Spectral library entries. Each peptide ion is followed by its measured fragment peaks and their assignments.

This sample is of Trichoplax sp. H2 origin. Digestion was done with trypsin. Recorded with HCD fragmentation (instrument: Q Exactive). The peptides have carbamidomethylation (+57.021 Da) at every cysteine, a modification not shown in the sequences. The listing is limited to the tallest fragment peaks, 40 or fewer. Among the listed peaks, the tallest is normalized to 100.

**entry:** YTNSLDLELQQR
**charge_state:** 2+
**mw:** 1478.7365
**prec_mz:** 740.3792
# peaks
(110.072 19)
(120.081 10)
(129.102 60)
(130.086 15)
(136.076 100) Y immonium
(143.118 8)
(147.113 20)
(155.118 16)
(166.086 46)
(174.088 6) internal NS-CO
(175.119 33) y1
(185.164 6)
(192.102 38)
(201.124 17) internal SL
(202.083 21) internal NS
(231.116 7)
(234.145 7)
(237.123 52) a2
(244.130 7)
(247.109 17) b2-H2O
(262.148 7)
(265.117 32) b2
(299.062 18)
(303.179 9) y2
(361.151 18) b3-H2O
(431.238 27) y3
(448.184 9) b4-H2O
(466.195 7) b4
(544.318 44) y4
(550.269 6)
(551.279 7)
(673.356 39) y5
(786.448 47) y6
(885.420 9)
(901.473 93) y7
(1014.556 33) y8
(1101.590 30) y9
(1215.630 16) y10
(1216.629 20) y10 isotope
(1300.635 6)
Reliability: very high